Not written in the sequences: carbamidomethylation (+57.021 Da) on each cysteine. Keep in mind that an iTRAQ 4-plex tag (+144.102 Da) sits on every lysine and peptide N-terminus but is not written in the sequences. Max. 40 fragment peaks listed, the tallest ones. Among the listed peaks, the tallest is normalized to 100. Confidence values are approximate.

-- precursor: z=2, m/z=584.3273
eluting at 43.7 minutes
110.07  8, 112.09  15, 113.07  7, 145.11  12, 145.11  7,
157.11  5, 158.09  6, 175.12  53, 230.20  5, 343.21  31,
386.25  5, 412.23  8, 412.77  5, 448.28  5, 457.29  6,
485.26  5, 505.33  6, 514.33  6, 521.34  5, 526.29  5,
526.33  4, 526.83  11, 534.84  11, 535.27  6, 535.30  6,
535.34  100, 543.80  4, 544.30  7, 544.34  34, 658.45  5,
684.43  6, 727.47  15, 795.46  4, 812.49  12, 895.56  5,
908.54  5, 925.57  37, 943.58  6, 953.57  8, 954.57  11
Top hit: LQKS[+79.9663]PAR, almost certain
Chemical formula: C42[13C]6H87N14[15N]2O15P; Calculated mass: 1166.6416 Da; Intensity explained: 59%; Backbone bonds with an ion: 4 of 6; From protein: WD repeat-containing protein 53 (Wdr53, Q9DB94); Position in protein: 277-283; Species: Mus musculus; Measured neutral mass: 1166.640 Da
Identified fragments:
175.12  y1 +R
343.21  y3 +PA
386.25  b2 +LQ
658.45  b3 +K
157.11  y1-H2O
158.09  y1-NH3
412.23  y4-H3PO4
684.43  y5-H3PO4
812.49  y6-H3PO4
727.47  b4-H3PO4
412.77  b5-H3PO4 2+
895.56  b6-H3PO4
448.28  b6-H3PO4 2+
230.20  a1
535.34  precursor-H3PO4 2+
112.09  immonium R-NH3
145.11  intact tag

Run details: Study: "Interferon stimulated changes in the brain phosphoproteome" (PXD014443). Species: Mus musculus. Recorded for this sample: material: primary astrocytes; extract: singly phosphorylated peptides; fraction: 2. For digestion, trypsin was used. Which instrument? Q Exactive.